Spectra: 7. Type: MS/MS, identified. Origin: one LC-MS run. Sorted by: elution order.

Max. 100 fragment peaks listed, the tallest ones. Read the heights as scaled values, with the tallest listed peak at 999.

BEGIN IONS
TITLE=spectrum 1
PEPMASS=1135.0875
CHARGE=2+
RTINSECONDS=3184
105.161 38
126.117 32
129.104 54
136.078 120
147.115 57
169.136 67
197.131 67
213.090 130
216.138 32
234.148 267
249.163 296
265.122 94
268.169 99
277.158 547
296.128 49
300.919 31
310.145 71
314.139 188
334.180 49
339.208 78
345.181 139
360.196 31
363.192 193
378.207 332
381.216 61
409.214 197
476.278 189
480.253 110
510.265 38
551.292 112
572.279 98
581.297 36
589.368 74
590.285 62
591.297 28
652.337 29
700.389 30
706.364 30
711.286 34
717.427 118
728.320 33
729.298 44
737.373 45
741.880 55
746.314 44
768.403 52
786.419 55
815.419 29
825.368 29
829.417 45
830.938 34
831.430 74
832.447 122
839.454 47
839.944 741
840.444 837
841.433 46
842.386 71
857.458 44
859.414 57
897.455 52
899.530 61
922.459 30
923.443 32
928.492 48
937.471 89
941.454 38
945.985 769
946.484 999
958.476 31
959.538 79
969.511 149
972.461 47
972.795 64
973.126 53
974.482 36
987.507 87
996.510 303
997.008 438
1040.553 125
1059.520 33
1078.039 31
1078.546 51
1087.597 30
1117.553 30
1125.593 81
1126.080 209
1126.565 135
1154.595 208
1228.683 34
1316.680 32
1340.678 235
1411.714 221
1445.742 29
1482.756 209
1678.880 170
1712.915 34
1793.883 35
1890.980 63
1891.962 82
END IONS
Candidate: IYTPDPVAAWNAHDQLLESK as its M+1 isotope [0.99]
Mods: none
Monoisotopic mass: 2267.1222 Da
Protein match: Aminopeptidase (RAK27_08265, A0AAW9JPS3)
Position in protein: 182-201
Peak assignments:
m/z 129.104: y1-18
m/z 136.078: Y immonium
m/z 147.115: y1
m/z 169.136: PV-28 internal
m/z 197.131: PV internal
m/z 213.090: PD internal
m/z 216.138: y2-18
m/z 234.148: y2
m/z 249.163: a2
m/z 265.122: YT internal
m/z 268.169: PVA internal
m/z 277.158: b2
m/z 296.128: TPD-18 internal
m/z 310.145: PDP internal
m/z 314.139: TPD internal
m/z 339.208: PVAA internal
m/z 345.181: y3-18
m/z 360.196: b3-18
m/z 363.192: y3
m/z 378.207: b3
m/z 409.214: PDPV internal
m/z 476.278: y4
m/z 480.253: PDPVA internal
m/z 551.292: PDPVAA internal
m/z 572.279: b5-18
m/z 589.368: y5
m/z 590.285: b5
m/z 706.364: y12(2+)
m/z 717.427: y6
m/z 741.880: y13(2+)
m/z 768.403: b7-18
m/z 786.419: b7
m/z 815.419: y7-17
m/z 830.938: y15-18(2+)
m/z 831.430: y15-17(2+)
m/z 832.447: y7
m/z 839.944: y15(2+)
m/z 840.444: y15(2+)+i
m/z 857.458: b8
m/z 897.455: y16(2+)
m/z 928.492: b9
m/z 937.471: y17-17(2+)
m/z 945.985: y17(2+)
m/z 946.484: y17(2+)+i
m/z 969.511: y8
m/z 987.507: y18-18(2+)
m/z 996.510: y18(2+)
m/z 997.008: y18(2+)+i
m/z 1040.553: y9
m/z 1078.039: y19(2+)
m/z 1078.546: y19(2+)+i
m/z 1126.080: p-17(2+)
m/z 1154.595: y10
m/z 1340.678: y11
m/z 1411.714: y12
m/z 1482.756: y13
m/z 1678.880: y15

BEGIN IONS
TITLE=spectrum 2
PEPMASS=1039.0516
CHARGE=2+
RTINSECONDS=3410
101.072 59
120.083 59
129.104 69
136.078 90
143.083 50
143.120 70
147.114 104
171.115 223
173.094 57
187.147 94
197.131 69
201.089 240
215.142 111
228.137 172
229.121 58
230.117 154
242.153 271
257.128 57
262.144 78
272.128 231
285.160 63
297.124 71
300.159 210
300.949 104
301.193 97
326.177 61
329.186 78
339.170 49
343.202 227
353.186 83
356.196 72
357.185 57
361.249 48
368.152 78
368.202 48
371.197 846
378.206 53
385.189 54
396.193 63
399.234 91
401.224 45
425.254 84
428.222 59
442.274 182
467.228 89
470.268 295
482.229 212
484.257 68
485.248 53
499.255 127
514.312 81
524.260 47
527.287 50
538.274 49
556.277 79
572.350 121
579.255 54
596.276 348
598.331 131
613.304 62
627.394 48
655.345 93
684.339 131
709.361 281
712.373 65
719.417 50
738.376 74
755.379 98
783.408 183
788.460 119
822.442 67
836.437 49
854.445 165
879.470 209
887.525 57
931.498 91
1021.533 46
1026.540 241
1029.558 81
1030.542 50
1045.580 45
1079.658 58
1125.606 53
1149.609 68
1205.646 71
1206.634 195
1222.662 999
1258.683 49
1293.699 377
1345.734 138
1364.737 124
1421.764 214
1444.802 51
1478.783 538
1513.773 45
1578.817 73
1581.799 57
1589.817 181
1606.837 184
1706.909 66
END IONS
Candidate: VAAEVQGGAAPVFGIINGYDK as its M+1 isotope [0.99]
Mods: none
Monoisotopic mass: 2075.0688 Da
Protein match: Cell shape-determining protein MreC (mreC, A0AAW9K013)
Position in protein: 184-204
Peak assignments:
m/z 101.072: Q immonium
m/z 120.083: F immonium
m/z 129.104: y1-18
m/z 136.078: Y immonium
m/z 143.083: AA internal
m/z 143.120: a2
m/z 147.114: y1
m/z 171.115: b2
m/z 173.094: AE-28 internal
m/z 197.131: PV internal
m/z 201.089: AE internal
m/z 228.137: VQ internal
m/z 229.121: EV internal
m/z 242.153: b3
m/z 257.128: GGAA internal
m/z 262.144: y2
m/z 272.128: AAE internal
m/z 285.160: VQG internal
m/z 300.159: AEV internal
m/z 343.202: a4
m/z 353.186: b4-18
m/z 371.197: b4
m/z 401.224: PVFG internal
m/z 428.222: AEVQ internal
m/z 442.274: a5
m/z 470.268: b5
m/z 482.229: y4
m/z 514.312: PVFGI internal
m/z 596.276: y5
m/z 598.331: b6
m/z 627.394: PVFGII internal
m/z 655.345: b7
m/z 709.361: y6
m/z 712.373: b8
m/z 783.408: b9
m/z 822.442: y7
m/z 836.437: b10-18
m/z 854.445: b10
m/z 879.470: y8
m/z 1026.540: y9
m/z 1029.558: p-18(2+)
m/z 1125.606: y10
m/z 1205.646: y11-17
m/z 1222.662: y11
m/z 1293.699: y12
m/z 1364.737: y13
m/z 1421.764: y14
m/z 1478.783: y15
m/z 1589.817: y16-17
m/z 1606.837: y16

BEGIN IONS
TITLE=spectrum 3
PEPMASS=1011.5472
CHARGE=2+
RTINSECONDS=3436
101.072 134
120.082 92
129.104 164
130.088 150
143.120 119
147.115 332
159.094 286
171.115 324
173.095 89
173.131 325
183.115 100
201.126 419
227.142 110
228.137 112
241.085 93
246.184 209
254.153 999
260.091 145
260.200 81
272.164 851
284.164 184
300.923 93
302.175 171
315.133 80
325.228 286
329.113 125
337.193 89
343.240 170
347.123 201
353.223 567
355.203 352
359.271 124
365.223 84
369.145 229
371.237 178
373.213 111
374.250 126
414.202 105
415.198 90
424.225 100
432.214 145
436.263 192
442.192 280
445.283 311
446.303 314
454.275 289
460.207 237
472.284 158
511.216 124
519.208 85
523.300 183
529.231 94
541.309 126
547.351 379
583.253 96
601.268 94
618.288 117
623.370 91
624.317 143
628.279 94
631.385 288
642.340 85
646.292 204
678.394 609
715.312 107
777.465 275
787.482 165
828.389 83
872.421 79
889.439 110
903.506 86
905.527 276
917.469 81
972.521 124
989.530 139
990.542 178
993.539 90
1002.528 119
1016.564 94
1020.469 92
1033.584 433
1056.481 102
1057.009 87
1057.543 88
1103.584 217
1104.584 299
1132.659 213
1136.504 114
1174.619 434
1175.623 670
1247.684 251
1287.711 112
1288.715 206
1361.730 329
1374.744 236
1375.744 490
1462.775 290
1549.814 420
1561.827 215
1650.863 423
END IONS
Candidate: VATVTSTNDVQQVMTSLVK as its M+1 isotope [0.99]
Mods: none
Monoisotopic mass: 2020.0511 Da
Protein match: ABC transporter substrate-binding protein (RAK27_06780, A0AAW9JSW3)
Position in protein: 207-225
Peak assignments:
m/z 101.072: Q immonium
m/z 129.104: y1-18
m/z 130.088: y1-17
m/z 143.120: a2
m/z 147.115: y1
m/z 171.115: b2
m/z 173.095: AT internal
m/z 173.131: TV-28 internal
m/z 183.115: TV-18 internal
m/z 201.126: TV internal
m/z 228.137: VQ internal
m/z 246.184: y2
m/z 254.153: b3-18
m/z 272.164: b3
m/z 284.164: TVT-18 internal
m/z 302.175: TVT internal
m/z 343.240: a4
m/z 353.223: b4-18
m/z 359.271: y3
m/z 371.237: b4
m/z 373.213: ATVT internal
m/z 446.303: y4
m/z 454.275: b5-18
m/z 472.284: b5
m/z 541.309: b6-18
m/z 547.351: y5
m/z 678.394: y6
m/z 777.465: y7
m/z 889.439: b9
m/z 905.527: y8
m/z 1002.528: p-17(2+)
m/z 1016.564: y9-17
m/z 1033.584: y9
m/z 1132.659: y10
m/z 1247.684: y11
m/z 1361.730: y12
m/z 1462.775: y13
m/z 1549.814: y14
m/z 1650.863: y15

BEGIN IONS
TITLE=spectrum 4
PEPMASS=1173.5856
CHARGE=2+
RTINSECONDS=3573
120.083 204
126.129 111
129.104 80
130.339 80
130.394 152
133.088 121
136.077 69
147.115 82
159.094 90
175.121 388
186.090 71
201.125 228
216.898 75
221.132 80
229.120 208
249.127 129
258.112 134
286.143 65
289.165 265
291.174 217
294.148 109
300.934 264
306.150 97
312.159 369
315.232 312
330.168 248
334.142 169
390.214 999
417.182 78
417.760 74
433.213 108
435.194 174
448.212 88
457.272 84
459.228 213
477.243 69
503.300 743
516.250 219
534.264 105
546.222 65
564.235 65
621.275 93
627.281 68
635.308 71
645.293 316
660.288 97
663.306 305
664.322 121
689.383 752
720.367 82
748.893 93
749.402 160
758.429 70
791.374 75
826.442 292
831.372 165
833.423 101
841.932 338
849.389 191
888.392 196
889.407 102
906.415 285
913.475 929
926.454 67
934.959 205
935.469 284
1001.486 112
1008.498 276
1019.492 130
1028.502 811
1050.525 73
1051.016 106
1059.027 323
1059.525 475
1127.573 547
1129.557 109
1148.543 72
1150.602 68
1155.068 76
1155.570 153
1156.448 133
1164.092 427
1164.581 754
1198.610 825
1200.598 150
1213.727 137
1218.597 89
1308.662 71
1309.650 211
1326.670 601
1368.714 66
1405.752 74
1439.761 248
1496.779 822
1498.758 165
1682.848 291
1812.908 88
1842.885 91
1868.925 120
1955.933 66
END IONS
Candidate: EVTFGEWGLQAVDSHWITNR as its M+1 isotope [0.99]
Mods: none
Monoisotopic mass: 2344.1236 Da
Peak assignments:
m/z 120.083: F immonium
m/z 159.094: W immonium
m/z 175.121: y1
m/z 201.125: a2
m/z 221.132: TF-28 internal
m/z 229.120: b2
m/z 249.127: TF internal
m/z 286.143: AVD internal
m/z 289.165: y2
m/z 306.150: TFG internal
m/z 312.159: b3-18
m/z 330.168: b3
m/z 334.142: FGE internal
m/z 390.214: y3
m/z 435.194: TFGE internal
m/z 459.228: b4-18
m/z 477.243: b4
m/z 503.300: y4
m/z 516.250: b5-18
m/z 534.264: b5
m/z 635.308: a6
m/z 645.293: b6-18
m/z 663.306: b6
m/z 689.383: y5
m/z 748.893: y13(2+)
m/z 749.402: y13(2+)+i
m/z 826.442: y6
m/z 831.372: b7-18
m/z 833.423: y14-17(2+)
m/z 841.932: y14(2+)
m/z 849.389: b7
m/z 888.392: b8-18
m/z 906.415: b8
m/z 913.475: y7
m/z 926.454: y16-17(2+)
m/z 934.959: y16(2+)
m/z 935.469: y16(2+)+i
m/z 1001.486: b9-18
m/z 1008.498: y17(2+)
m/z 1019.492: b9
m/z 1028.502: y8
m/z 1059.027: y18(2+)
m/z 1059.525: y18(2+)+i
m/z 1127.573: y9
m/z 1164.581: p-17(2+)
m/z 1198.610: y10
m/z 1218.597: b11
m/z 1308.662: y11-18
m/z 1309.650: y11-17
m/z 1326.670: y11
m/z 1439.761: y12
m/z 1496.779: y13
m/z 1682.848: y14
m/z 1868.925: y16

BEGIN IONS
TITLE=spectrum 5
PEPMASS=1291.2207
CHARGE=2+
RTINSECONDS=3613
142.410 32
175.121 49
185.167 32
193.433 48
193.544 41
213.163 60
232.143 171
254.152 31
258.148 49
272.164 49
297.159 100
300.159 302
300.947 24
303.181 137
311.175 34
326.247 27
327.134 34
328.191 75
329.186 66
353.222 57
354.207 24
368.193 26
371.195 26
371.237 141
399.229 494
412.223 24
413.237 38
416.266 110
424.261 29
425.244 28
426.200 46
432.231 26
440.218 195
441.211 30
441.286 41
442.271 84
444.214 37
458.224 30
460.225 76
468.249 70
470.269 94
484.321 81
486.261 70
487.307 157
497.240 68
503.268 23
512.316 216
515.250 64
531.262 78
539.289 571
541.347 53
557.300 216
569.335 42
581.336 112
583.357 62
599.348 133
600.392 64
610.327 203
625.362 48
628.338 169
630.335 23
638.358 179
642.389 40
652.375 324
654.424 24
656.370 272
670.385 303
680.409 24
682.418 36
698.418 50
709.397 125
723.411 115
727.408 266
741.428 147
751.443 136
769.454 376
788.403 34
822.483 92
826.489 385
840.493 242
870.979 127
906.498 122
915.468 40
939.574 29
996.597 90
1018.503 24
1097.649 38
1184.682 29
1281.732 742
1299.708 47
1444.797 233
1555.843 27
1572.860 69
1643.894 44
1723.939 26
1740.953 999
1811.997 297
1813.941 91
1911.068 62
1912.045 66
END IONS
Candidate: ADIVISAVAPAQYPSTGLPEIALAGR as its M+1 isotope [0.99]
Mods: none
Monoisotopic mass: 2579.3959 Da
Protein match: Probable GTP-binding protein EngB (yihA, A0AAW9K4M4)
Position in protein: 6-31
Peak assignments:
m/z 175.121: y1
m/z 185.167: IV-28 internal
m/z 213.163: IV internal
m/z 232.143: y2
m/z 258.148: SAV internal
m/z 272.164: a3
m/z 297.159: PAQ internal
m/z 300.159: b3
m/z 303.181: y3
m/z 326.247: IVI internal
m/z 328.191: DIV internal
m/z 329.186: SAVA internal
m/z 399.229: b4
m/z 416.266: y4
m/z 460.225: PAQY internal
m/z 484.321: a5
m/z 487.307: y5
m/z 512.316: b5
m/z 581.336: b6-18
m/z 599.348: b6
m/z 600.392: y6
m/z 642.389: a7
m/z 652.375: b7-18
m/z 670.385: b7
m/z 751.443: b8-18
m/z 769.454: b8
m/z 822.483: b9-18
m/z 826.489: y8
m/z 840.493: b9
m/z 870.979: y17(2+)
m/z 906.498: y18(2+)
m/z 939.574: y9
m/z 996.597: y10
m/z 1097.649: y11
m/z 1184.682: y12
m/z 1281.732: y13
m/z 1299.708: b13
m/z 1444.797: y14
m/z 1555.843: y15-17
m/z 1572.860: y15
m/z 1643.894: y16
m/z 1740.953: y17
m/z 1811.997: y18
m/z 1911.068: y19

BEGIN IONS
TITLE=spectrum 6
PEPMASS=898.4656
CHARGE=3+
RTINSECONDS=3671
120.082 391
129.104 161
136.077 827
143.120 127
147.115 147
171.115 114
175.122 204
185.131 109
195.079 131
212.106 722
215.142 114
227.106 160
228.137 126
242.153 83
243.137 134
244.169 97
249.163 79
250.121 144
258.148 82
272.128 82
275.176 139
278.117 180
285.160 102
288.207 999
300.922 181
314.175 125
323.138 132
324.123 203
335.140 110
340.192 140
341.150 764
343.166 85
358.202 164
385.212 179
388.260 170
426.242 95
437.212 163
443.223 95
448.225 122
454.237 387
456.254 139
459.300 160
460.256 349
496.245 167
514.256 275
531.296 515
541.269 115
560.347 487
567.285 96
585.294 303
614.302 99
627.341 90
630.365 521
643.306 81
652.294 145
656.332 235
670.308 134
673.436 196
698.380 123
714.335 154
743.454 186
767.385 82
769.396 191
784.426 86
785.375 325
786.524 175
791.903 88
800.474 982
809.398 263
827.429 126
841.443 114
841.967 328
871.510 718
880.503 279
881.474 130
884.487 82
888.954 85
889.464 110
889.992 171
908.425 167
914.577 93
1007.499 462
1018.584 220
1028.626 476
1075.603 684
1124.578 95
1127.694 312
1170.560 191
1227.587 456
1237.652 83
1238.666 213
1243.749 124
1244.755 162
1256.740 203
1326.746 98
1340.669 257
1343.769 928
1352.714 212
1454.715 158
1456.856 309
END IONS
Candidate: KGIYEGMEVYGINYGFAGLVAGDIR as its M+1 isotope [0.99]
Mods: none
Monoisotopic mass: 2691.3367 Da
Peak assignments:
m/z 120.082: F immonium
m/z 136.077: Y immonium
m/z 143.120: GI-28 internal
m/z 171.115: GI internal
m/z 175.122: y1
m/z 228.137: IN internal
m/z 242.153: AGL internal
m/z 250.121: NY-28 internal
m/z 278.117: NY internal
m/z 285.160: GIN internal
m/z 288.207: y2
m/z 335.140: NYG internal
m/z 343.166: VAGD internal
m/z 448.225: YGIN internal
m/z 460.256: y4
m/z 531.296: y5
m/z 614.302: b11(2+)
m/z 630.365: y6
m/z 743.454: y7
m/z 800.474: y8
m/z 809.398: b14(2+)
m/z 871.510: y9
m/z 908.425: b8
m/z 1007.499: b9
m/z 1018.584: y10
m/z 1075.603: y11
m/z 1170.560: b10
m/z 1227.587: b11
m/z 1238.666: y12
m/z 1340.669: b12
m/z 1352.714: y13
m/z 1454.715: b13

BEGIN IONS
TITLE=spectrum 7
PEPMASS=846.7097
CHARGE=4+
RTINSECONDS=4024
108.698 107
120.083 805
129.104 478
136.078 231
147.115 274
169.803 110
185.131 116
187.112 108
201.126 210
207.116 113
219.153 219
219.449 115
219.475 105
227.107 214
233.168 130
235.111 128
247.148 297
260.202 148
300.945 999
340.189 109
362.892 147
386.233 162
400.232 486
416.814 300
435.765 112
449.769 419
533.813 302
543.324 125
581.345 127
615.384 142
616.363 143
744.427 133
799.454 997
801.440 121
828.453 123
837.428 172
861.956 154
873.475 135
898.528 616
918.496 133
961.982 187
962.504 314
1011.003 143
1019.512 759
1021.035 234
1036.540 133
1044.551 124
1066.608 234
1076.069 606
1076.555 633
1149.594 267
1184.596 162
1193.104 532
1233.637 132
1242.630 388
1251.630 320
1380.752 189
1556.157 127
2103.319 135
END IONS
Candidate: VFAKPANAVVSFIDSIDDLKNTYEENQLLK as its M+2 isotope [0.99]
Mods: none
Monoisotopic mass: 3380.7504 Da
Protein match: Cell shape-determining protein MreC (mreC, A0AAW9K013)
Position in protein: 51-80
Peak assignments:
m/z 120.083: F immonium
m/z 129.104: y1-18
m/z 136.078: Y immonium
m/z 147.115: y1
m/z 201.126: SI internal
m/z 207.116: SF-28 internal
m/z 219.153: a2
m/z 235.111: SF internal
m/z 247.148: b2
m/z 260.202: y2
m/z 400.232: b8(2+)
m/z 449.769: b9(2+)
m/z 533.813: b11-18(2+)
m/z 543.324: b5
m/z 615.384: y5
m/z 744.427: y6
m/z 799.454: b8
m/z 873.475: y7
m/z 898.528: b9
m/z 918.496: y15(2+)
m/z 961.982: y16(2+)
m/z 1011.003: y17-17(2+)
m/z 1019.512: y17(2+)
m/z 1036.540: y8
m/z 1066.608: b11-18
m/z 1076.069: y18(2+)
m/z 1149.594: y19(2+)
m/z 1184.596: y20-17(2+)
m/z 1193.104: y20(2+)
m/z 1233.637: y21-18(2+)
m/z 1242.630: y21(2+)
m/z 1251.630: y10

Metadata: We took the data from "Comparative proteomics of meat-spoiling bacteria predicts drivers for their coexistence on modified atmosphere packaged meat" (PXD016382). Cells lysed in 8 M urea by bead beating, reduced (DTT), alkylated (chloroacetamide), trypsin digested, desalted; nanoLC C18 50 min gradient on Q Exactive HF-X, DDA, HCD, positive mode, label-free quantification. Conditions of this sample: material: bacterial cells; medium: meat simulation medium; time: exponential growth phase. The enzyme used for digestion was trypsin. MS2 spectra: HCD, acquired on Q Exactive HF-X.